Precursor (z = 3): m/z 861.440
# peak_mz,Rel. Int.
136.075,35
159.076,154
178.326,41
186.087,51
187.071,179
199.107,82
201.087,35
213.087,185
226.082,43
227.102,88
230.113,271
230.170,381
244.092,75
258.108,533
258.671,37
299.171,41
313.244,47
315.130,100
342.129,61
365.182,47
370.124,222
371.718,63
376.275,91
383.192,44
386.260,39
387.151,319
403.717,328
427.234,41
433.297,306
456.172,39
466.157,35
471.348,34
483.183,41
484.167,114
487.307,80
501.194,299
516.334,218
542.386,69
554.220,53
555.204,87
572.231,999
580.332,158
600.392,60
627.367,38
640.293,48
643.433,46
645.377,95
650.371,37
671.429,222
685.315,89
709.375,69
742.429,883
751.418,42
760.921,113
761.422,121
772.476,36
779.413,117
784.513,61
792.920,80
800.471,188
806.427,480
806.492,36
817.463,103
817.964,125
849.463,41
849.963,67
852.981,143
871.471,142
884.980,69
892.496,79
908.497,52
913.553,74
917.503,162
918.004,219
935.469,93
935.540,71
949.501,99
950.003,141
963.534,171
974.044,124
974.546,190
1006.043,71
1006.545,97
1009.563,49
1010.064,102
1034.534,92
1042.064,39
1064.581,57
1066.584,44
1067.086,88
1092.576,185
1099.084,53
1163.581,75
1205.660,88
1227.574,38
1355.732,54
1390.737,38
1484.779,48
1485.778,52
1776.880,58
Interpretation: (tmt)-NAENAIEALK(lac)EYEPEM(ox)GK(tmt) (prob. 30%)
Explained peaks: 136.075 = immonium Y; 230.170 = tag ion; 371.718 = y5-64(2+); 376.275 = y1; 403.717 = y5(2+); 433.297 = y2; 516.334 = y3-64; 580.332 = y3; 645.377 = y4-64; 709.375 = y4; 742.429 = y5-64; 806.427 = y5; 871.471 = y6-64; 935.469 = y6; 1034.534 = y7-64; 1163.581 = y8-64; 1227.574 = y8; 1355.732 = b10; 1484.779 = b11; 1485.778 = b11 iso1; 1776.880 = b13

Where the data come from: Derived from Mus musculus. Sample conditions: strain: C57BL/6J; material: quadriceps muscle; extract: TiO2 phosphopeptide enrichment (acetyl-lysine flow-through); sex: female; mixed groups: young, aged, aged + Corylin, pooled reference. Protein digestion was performed with trypsin. The measurements were made on Orbitrap Fusion Lumos.